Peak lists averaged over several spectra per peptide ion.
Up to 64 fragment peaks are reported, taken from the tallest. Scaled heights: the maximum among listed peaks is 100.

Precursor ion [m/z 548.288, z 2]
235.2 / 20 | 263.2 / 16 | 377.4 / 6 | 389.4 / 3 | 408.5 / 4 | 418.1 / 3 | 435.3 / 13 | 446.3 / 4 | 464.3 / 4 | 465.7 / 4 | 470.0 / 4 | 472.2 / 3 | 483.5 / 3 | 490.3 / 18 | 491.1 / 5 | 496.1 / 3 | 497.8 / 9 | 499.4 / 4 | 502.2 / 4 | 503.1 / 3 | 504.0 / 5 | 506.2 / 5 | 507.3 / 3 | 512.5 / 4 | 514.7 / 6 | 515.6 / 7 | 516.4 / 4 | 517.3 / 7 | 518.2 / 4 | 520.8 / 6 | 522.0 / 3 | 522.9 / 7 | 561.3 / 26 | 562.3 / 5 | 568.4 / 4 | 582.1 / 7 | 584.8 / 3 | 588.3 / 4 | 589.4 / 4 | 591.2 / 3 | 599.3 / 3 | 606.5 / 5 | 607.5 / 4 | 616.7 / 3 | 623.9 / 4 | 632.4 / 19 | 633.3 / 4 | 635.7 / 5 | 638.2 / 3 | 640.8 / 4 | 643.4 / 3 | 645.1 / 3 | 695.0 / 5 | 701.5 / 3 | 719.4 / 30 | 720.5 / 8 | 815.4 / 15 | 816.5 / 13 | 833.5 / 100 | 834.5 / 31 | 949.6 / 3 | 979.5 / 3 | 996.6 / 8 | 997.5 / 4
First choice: VYNSAATLEK (near certain)
Formula: C48H78N12O17 | Calculated monoisotopic mass: 1094.5608 Da | Bond coverage: 8 of 9 | Species: Schizosaccharomyces pombe
Fragment annotation: 833.5 (y8); 834.5 (y8 iso1); 719.4 (y7); 561.3 (y5); 235.2 (a2); 632.4 (y6); 490.3 (y4); 263.2 (b2); 815.4 (y8-H2O); 996.6 (y9); 720.5 (y7 iso1); 517.3 (b5-H2O); 562.3 (y5 iso1); 491.1 (y4 iso1); 633.3 (y6 iso1); 589.4 (b6-NH3); 997.5 (y9 iso1); 464.3 (b4); 446.3 (b4-H2O); 588.3 (b6-H2O); 701.5 (y7-H2O); 949.6 (b9); 979.5 (y9-NH3); 389.4 (y3)

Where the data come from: Organism(s): Schizosaccharomyces pombe. MS/MS fragmentation: CID. Expect fragment mass errors of up to 0.5 m/z.